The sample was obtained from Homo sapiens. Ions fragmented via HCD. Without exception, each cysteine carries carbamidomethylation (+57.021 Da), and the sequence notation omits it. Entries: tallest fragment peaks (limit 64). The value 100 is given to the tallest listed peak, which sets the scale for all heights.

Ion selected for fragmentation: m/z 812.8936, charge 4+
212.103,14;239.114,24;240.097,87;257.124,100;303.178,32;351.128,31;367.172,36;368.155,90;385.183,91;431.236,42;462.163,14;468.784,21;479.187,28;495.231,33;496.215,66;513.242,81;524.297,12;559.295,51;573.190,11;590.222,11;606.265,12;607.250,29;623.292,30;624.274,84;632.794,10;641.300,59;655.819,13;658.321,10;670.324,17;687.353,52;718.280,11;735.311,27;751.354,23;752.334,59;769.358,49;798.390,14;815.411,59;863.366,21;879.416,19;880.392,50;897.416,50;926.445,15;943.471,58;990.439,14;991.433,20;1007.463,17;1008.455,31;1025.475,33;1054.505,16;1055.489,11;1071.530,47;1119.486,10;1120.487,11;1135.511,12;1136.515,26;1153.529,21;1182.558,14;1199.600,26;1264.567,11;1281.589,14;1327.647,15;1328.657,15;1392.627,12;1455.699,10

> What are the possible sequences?
QQQQQQQQQQQQQQQQQQQQQQQQR
How sure: probable, 90%

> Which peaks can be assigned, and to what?
239.11 = b2-H2O, 240.10 = b2-NH3, 257.12 = b2, 303.18 = y2, 367.17 = b3-H2O, 368.16 = b3-NH3, 385.18 = b3, 431.24 = y3, 495.23 = b4-H2O, 496.22 = b4-NH3, 513.24 = b4, 559.30 = y4, 623.29 = b5-H2O, 624.27 = b5-NH3, 641.30 = b5, 655.82 = y10-NH3 2+, 670.32 = y5-NH3, 687.35 = y5, 751.35 = b6-H2O, 752.33 = b6-NH3, 769.36 = b6, 798.39 = y6-NH3, 815.41 = y6, 880.39 = b7-NH3, 897.42 = b7, 926.45 = y7-NH3, 943.47 = y7, 1007.46 = b8-H2O, 1008.46 = b8-NH3, 1025.48 = b8, 1054.51 = y8-NH3, 1071.53 = y8, 1136.52 = b9-NH3, 1153.53 = b9, 1182.56 = y9-NH3, 1264.57 = b10-NH3, 1281.59 = b10, 1327.65 = y10, 1328.66 = y10 isotope, 1392.63 = b11-NH3, 1455.70 = y11

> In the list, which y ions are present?
y2, y3, y4, y5, y6, y7, y8, y10 and y11.